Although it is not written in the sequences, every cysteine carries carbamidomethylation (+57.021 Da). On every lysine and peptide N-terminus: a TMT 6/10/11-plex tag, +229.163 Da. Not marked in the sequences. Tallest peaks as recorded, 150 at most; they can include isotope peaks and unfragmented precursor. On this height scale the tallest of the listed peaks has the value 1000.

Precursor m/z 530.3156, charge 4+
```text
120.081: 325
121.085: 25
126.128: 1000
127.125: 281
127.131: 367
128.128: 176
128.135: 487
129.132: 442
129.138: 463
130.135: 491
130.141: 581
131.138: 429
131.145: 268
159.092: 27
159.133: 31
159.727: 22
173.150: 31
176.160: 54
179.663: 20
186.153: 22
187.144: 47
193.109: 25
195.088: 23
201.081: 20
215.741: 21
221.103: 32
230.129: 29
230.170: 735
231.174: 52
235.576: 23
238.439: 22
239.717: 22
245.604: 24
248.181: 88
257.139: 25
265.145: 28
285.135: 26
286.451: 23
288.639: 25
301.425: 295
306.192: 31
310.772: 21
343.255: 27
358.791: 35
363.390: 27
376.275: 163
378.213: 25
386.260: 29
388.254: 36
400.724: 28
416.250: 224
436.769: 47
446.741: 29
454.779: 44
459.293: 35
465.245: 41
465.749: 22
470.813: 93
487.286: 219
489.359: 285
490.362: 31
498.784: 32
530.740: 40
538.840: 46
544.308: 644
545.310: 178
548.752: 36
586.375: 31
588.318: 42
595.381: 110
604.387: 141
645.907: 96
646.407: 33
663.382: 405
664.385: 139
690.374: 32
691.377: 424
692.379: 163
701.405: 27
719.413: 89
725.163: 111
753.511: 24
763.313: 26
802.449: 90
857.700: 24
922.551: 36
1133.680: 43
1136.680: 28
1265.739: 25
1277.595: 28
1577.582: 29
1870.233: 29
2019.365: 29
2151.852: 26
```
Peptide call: WAGFHTIKDDLK
Match probability: 99%
Modified residues: only the fixed ones; Theoretical neutral mass: 2117.2242 Da; Precursor mass error: +4.3 ppm; Explained intensity: 83%; Backbone bonds with an ion: 11 of 11; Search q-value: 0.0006; Protein's organism: Mus musculus; Measured neutral mass: 2117.233 Da
Peaks accounted for: 126.128 reporter ion | 230.170 whole tag | 544.308 b3 | 130.141 reporter ion | 130.135 reporter ion | 128.135 reporter ion | 129.138 reporter ion | 129.132 reporter ion | 131.138 reporter ion | 691.377 b4 | 663.382 a4 | 127.131 reporter ion | 120.081 immonium F | 489.359 y2 | 127.125 reporter ion | 131.145 reporter ion | 416.250 b1 | 487.286 b2 | 545.310 b3 M+1 | 128.128 reporter ion | 376.275 y1 | 692.379 b4 M+1 | 604.387 y3 | 664.385 a4 M+1 | 595.381 y6²⁺ | 645.907 y7²⁺ | 719.413 y4 | 231.174 whole tag M+1 | 538.840 y5²⁺ | 588.318 internal KDD | 465.245 b6²⁺ | 388.254 a1 | 459.293 a2 | 646.407 y7²⁺ M+1 | 586.375 y3-H2O | 490.362 y2 M+1 | 701.405 y4-H2O | 159.092 immonium W | 285.135 internal FH | 257.139 internal FH-CO | 121.085 immonium F M+1 | 465.749 b6²⁺ M+1

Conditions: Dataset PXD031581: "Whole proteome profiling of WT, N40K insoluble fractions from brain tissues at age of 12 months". The sample was prepared from Mus musculus. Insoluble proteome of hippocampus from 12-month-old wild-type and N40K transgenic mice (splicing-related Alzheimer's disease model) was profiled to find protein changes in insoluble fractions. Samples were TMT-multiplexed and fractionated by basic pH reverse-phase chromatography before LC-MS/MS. Sample details: run type: fraction series; material: hippocampus; time: 12 months of age; extract: RIPA-insoluble fraction (8 M urea, 2% SDS); tmt mix: wild type and N40K transgenic; fraction: 32. The protein sample was treated with trypsin for digestion. Fragment spectra were generated by HCD and measured on Q Exactive HF.